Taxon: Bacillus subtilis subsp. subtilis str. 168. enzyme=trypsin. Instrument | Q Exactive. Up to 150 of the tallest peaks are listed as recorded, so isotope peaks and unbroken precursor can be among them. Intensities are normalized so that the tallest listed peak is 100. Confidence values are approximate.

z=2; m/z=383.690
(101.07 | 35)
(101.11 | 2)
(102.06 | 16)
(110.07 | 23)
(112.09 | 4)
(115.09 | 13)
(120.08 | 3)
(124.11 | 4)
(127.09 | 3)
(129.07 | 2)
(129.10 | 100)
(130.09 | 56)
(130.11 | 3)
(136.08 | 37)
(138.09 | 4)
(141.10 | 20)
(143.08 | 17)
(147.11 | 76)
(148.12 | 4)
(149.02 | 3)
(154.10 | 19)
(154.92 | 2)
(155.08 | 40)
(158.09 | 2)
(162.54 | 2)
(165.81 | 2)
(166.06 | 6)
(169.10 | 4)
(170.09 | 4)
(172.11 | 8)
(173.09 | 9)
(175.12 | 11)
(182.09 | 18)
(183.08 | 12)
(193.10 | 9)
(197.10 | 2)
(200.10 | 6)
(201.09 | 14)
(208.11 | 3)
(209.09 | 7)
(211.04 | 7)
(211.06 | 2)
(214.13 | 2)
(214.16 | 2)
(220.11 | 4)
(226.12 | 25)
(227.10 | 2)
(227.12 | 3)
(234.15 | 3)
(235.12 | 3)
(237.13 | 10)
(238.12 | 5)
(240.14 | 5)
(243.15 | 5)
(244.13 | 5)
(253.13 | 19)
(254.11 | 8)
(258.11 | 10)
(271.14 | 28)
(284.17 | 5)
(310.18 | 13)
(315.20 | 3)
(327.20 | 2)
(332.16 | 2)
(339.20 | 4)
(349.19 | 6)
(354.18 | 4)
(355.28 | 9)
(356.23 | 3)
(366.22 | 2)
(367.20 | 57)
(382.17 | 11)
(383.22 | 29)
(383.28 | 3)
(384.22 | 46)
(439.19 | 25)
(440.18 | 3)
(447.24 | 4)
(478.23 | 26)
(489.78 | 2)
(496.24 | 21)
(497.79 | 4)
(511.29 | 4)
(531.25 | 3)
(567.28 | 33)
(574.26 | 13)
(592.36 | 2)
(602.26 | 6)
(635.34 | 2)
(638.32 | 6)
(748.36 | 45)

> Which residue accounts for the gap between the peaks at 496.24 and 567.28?
Difference 71.04, in line with alanine (A) (residue mass 71.04).

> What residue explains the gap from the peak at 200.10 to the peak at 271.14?
Peak-to-peak difference 71.04; matches alanine (A), residue mass 71.04.

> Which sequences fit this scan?
QAAEGYK
Chance of being right: 99%

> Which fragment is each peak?
* 147.11 = y1
* 310.18 = y2
* 367.20 = y3
* 496.24 = y4
* 567.28 = y5
* 638.32 = y6
* 200.10 = b2
* 271.14 = b3
* 129.10 = y1-H2O
* 130.09 = y1-NH3
* 349.19 = y3-H2O
* 478.23 = y4-H2O
* 182.09 = b2-H2O
* 183.08 = b2-NH3
* 253.13 = b3-H2O
* 254.11 = b3-NH3
* 439.19 = b5-H2O
* 602.26 = b6-H2O
* 101.07 = a1
* 172.11 = a2
* 243.15 = a3
* 115.09 = AA-CO internal
* 143.08 = AA internal
* 173.09 = AE-CO internal
* 201.09 = AE internal
* 258.11 = AEG internal
* 101.11 = imm(K)
* 102.06 = imm(E)
* 136.08 = imm(Y)
* 130.11 = y1-H2O+i
* 148.12 = y1+i

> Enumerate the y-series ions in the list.
y1, y2, y3, y4, y5 and y6.

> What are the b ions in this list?
b2 and b3.

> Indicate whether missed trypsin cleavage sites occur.
No missed cleavages.